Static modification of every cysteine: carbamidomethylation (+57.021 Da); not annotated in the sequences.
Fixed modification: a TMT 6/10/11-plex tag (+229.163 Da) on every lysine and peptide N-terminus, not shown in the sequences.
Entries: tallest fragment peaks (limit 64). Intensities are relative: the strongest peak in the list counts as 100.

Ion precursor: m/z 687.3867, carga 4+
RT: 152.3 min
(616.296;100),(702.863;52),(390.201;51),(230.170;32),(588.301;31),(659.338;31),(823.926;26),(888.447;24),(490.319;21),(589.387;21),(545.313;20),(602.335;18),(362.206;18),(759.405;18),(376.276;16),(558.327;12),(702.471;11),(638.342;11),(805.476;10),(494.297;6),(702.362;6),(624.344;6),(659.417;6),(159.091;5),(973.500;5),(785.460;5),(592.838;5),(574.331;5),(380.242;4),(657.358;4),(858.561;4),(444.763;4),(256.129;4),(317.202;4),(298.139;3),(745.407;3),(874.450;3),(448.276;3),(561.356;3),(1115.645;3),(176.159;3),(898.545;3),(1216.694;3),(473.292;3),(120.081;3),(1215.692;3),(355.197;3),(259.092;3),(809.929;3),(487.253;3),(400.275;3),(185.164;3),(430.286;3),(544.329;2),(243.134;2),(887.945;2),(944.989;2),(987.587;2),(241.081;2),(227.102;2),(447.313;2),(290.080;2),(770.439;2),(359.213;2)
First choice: KGDEVQCEIEELGVIVNK
Chance of being right: 99%
Modifications: only the fixed ones; Precursor error: -0.5 ppm; Explained intensity: 41%
Annotated peaks: 702.86 is b8^2, 230.17 is intact tag, 823.93 is b10^2, 888.45 is b11^2, 490.32 is y2, 589.39 is y3, 759.41 is b9^2, 376.28 is y1, 558.33 is b6^2, 702.47 is y4, 638.34 is b7^2, 494.30 is b5^2, 973.50 is b13^2, 380.24 is b3^2, 858.56 is y6, 444.76 is b4^2, 1115.65 is b6, 473.29 is y2-NH3, 944.99 is b12^2, 987.59 is b5

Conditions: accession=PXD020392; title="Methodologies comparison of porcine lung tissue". Species of origin: Sus scrofa domesticus. Experimental condition: material: lung tissue; tmt mix: control and hydrogen sulfide inhalation lung samples; fraction: fraction 4. The digesting enzyme was trypsin. Precursors were fragmented using HCD; instrument: Orbitrap Fusion Lumos.